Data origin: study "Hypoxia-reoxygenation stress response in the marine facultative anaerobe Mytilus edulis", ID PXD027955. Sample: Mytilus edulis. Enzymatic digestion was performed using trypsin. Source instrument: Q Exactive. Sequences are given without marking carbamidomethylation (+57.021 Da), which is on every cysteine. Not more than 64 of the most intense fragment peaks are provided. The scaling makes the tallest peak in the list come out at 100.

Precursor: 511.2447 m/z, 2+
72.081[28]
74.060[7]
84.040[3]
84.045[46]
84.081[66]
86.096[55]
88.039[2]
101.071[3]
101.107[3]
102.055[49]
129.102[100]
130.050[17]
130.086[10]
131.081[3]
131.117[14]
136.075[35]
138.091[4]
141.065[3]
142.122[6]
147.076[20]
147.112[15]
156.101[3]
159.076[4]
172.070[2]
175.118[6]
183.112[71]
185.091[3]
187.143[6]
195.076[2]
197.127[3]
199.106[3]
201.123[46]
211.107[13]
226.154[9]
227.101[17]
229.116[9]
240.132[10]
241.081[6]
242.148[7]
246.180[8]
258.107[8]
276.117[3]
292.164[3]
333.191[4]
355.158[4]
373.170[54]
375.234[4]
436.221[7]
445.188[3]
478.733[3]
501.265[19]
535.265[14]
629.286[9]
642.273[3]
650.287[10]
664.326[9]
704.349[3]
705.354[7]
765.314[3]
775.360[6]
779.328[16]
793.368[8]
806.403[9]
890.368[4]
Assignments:
- imm K-NH3, 84.081
- y3, 373.170
- a1, 102.055
- a2, 201.123
- imm E-H2O, 84.045
- imm Y, 136.075
- imm V, 72.081
- y1, 147.076
- y4, 501.265
- y1-NH3, 130.050
- b2-H2O, 211.107
- y5, 664.326
- b2, 229.116
- y6, 793.368
- y2-H2O, 258.107
- y6-H2O, 775.360
- y3-H2O, 355.158
- imm Q, 101.071
- imm K, 101.107
- y2, 276.117
Proposed peptide: EVEYKPEQ
Match confidence: 99%
PTMs: none; Formula: C45H68N10O17; Calculated monoisotopic mass: 1020.4764 Da; Error: -1.5 ppm; Explained intensity: 48%; Source protein: Calcium uniporter protein (MEDL_48764, A0A8S3TRA9); Organism: Mytilus edulis